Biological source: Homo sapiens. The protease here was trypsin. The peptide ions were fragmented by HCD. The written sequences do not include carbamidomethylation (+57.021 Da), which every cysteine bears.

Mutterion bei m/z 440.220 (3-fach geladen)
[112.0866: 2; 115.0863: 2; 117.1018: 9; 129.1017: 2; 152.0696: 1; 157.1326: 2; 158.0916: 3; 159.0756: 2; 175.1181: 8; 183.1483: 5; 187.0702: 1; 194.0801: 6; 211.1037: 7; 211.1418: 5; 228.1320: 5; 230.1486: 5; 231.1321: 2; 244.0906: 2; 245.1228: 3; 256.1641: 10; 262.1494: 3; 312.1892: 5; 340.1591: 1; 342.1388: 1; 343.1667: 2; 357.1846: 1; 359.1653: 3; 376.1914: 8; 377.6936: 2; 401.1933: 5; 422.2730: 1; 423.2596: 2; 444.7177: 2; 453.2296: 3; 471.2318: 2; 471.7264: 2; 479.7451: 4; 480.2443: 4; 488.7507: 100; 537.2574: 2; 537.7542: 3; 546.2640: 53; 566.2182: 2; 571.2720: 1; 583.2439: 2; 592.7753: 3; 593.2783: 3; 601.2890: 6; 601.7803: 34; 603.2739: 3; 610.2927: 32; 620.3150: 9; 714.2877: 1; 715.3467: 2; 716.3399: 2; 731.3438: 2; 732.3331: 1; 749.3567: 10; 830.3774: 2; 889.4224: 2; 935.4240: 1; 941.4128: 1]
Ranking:
1) VQDAREMLNSR	99%
Modifications: none
Cleavages seen: 10 of 10
Organism: Homo sapiens
Observed mass: 1317.638 Da
Residues the ladder does not order: none
Identified fragments: 488.7507: y(8)++ | 546.2640: y(9)++ | 601.7803: y(10)-NH3++ | 610.2927: y(10)++ | 749.3567: y(6) | 620.3150: y(5) | 376.1914: y(3) | 175.1181: y(1) | 211.1037: b(2)-NH3 | 601.2890: y(10)-H2O++ | 228.1320: b(2) | 480.2443: y(8)-H2O++ 13C | 479.7451: y(8)-H2O++ | 537.7542: y(9)-NH3++ | 262.1494: y(2) | 158.0916: y(1)-NH3 | 245.1228: y(2)-NH3 | 359.1653: y(3)-NH3 | 453.2296: y(7)++ | 537.2574: y(9)-H2O++ | 731.3438: y(6)-H2O | 444.7177: y(7)-NH3++ | 159.0756: internal-DA-CO | 830.3774: b(7) | 471.2318: internal-QDAR | 244.0906: internal-QD | 112.0866: R-NH3 immonium | 732.3331: y(6)-NH3 | 187.0702: internal-DA | 357.1846: internal-ARE